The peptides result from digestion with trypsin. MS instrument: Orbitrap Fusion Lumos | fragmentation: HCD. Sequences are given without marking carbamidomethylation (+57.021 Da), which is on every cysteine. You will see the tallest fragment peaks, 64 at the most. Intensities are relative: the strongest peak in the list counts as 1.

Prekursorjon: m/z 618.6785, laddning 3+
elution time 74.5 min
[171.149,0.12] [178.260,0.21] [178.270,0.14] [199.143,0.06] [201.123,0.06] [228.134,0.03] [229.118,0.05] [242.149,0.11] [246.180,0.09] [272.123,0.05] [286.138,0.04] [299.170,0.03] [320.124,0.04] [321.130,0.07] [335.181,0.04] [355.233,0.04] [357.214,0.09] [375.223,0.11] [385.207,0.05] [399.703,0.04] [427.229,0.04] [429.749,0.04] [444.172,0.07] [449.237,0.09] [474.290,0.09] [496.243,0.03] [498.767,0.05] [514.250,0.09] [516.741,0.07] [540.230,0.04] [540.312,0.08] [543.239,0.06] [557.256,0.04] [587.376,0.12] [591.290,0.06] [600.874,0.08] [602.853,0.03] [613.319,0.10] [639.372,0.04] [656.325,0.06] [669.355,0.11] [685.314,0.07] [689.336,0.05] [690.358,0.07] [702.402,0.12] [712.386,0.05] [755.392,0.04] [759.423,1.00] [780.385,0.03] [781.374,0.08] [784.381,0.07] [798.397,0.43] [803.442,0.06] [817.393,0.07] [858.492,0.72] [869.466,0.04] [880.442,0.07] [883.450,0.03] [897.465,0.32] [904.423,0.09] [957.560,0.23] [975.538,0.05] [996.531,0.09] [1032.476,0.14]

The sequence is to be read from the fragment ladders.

Given a precursor m/z of 618.6785 and a charge of 3+, the neutral mass equals 1853.014 Da.

y series (read from the C-terminus; start 19.018, water plus a proton):
y2 246.180: +227.162 = tentatively K + V, order unknown
y3 375.223: +129.043 = E
y4 474.290: +99.067 = V
y5 587.376: +113.086 = L/I
y6 702.402: +115.026 = D
y7 759.423: +57.021 = G
y8 858.492: +99.069 = V
y9 957.560: +99.068 = V
From: last y ion; to: whole peptide (MH+); difference: 896.46 = residues not identified by this step

b series read N-terminus first; origin at a proton (1.007):
b2 242.149: +241.142 = tentatively L/I + Q, order unknown
b3 355.233: +113.084 = L/I
b5 540.312: +185.079 = tentatively A + N, or G + Q, order unknown
b6 669.355: +129.043 = E
b7 798.397: +129.042 = E
b8 897.465: +99.068 = V
b9 996.531: +99.066 = V

Reading, N- to C-terminus: <241.142>L<185.079>EEVVVGDLVE<227.162> (unresolved stretches are given as masses). I and L are not distinguished.

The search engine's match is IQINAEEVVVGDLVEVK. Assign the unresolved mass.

The gap of 241.142 is IQ, calculated 241.143.
The gap of 185.079 is NA, calculated 185.080.
The gap of 227.162 is VK, calculated 227.163.
Peptide mass: 1853.015 Da (calculated).

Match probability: 0.99
Annotation: 759.423 [y(7)], 858.492 [y(8)], 798.397 [b(7)], 897.465 [b(8)], 957.560 [y(9)], 702.402 [y(6)], 171.149 [internal-VV-CO], 587.376 [y(5)], 375.223 [y(3)], 242.149 [b(2)], 669.355 [b(6)], 246.180 [y(2)], 357.214 [y(3)-H2O], 996.531 [b(9)], 474.290 [y(4)], 781.374 [b(7)-NH3], 540.312 [b(5)], 880.442 [b(8)-NH3], 444.172 [internal-NAEE], 201.123 [internal-EV-CO], 199.143 [internal-VV], 272.123 [internal-VGD], 385.207 [internal-VGDL], 229.118 [internal-EV], 429.749 [y(8)++], 286.138 [internal-GDL], 427.229 [internal-QINA], 355.233 [b(3)], 869.466 [a(8)], 299.170 [internal-INA], 780.385 [b(7)-H2O], 228.134 [internal-IN]